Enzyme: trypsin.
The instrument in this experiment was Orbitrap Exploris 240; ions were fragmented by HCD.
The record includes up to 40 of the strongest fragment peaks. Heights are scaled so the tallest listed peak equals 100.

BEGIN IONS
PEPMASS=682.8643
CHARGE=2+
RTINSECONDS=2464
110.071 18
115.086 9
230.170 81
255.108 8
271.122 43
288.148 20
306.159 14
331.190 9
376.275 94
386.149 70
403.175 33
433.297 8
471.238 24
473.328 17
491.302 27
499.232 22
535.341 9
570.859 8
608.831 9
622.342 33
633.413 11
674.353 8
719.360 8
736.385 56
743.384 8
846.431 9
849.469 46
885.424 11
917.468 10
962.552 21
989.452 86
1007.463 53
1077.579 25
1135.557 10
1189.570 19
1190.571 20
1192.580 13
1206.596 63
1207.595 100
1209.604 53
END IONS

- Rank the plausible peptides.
  1) MRDILNMDK[TMT6plex], 0.99

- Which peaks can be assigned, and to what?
  230.170 -> intact tag | 271.122 -> b2-NH3 | 288.148 -> b2 | 376.275 -> y1 | 386.149 -> b3-NH3 | 403.175 -> b3 | 491.302 -> y2 | 499.232 -> b4-NH3 | 608.831 -> y8-NH3(2+) | 622.342 -> y3 | 674.353 -> precursor-NH3(2+) | 719.360 -> y4-NH3 | 736.385 -> y4 | 743.384 -> b6 | 849.469 -> y5 | 962.552 -> y6 | 989.452 -> b8 | 1077.579 -> y7

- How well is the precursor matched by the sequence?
  Referenced to the computed m/z of 682.8650, the error is -1.1 ppm.

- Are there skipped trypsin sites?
  Cleavage did not occur after R2; the total is 1.

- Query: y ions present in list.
  y1, y2, y3, y4, y5, y6 and y7.